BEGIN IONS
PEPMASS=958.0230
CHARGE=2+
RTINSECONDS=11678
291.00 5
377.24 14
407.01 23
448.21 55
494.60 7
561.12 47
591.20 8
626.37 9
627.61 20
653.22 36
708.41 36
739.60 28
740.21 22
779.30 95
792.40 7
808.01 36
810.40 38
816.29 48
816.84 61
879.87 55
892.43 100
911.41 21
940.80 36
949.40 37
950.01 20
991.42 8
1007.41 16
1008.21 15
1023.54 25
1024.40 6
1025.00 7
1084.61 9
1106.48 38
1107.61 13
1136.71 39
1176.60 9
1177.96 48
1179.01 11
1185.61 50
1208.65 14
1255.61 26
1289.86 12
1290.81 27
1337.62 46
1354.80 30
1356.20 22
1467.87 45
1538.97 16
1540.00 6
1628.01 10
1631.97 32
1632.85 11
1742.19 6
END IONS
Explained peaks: y3 (377.24); y4 (448.21); y5 (561.12); y6 (708.41); y7 (779.30); y8 (892.43); y9 (991.42); y11 (1176.60); y12 (1289.86); y15^2 (816.29); y16^2 (879.87); b6 (626.37); b7 (739.60); b8 (810.40); b10 (1023.54); b11 (1136.71); b13 (1354.80); b14 (1467.87); b15 (1538.97); b8-H2O (792.40); precursor-H2O^2 (949.40); b10 M+1 (1024.40); b15 M+1 (1540.00)
ID: VGQPEDLANVIAFLASDR
Estimated probability: 99%
Modified residues: none; Molecular formula: C84H135N23O28; Calculated mass: 1913.9847 Da; Error: +24.4 ppm; Intensity explained: 52%; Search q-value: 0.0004; From protein: Short-chain dehydrogenase/reductase SDR (dsmv_3736, S7U7A0); Taxon: Desulfococcus multivorans; Precursor neutral mass: 1914.031 Da

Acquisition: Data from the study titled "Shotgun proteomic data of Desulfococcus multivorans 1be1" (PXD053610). Sample species: Desulfococcus multivorans DSM 2059. Sample conditions: strain: 1be1 (DSM 2059); material: cells; extract: whole-cell lysate, tryptic digest (soluble proteins, shotgun). The digestion used trypsin. Instrument: Bruker Daltonics amaZon series. MS2 resolution: low (0.5 m/z tolerance).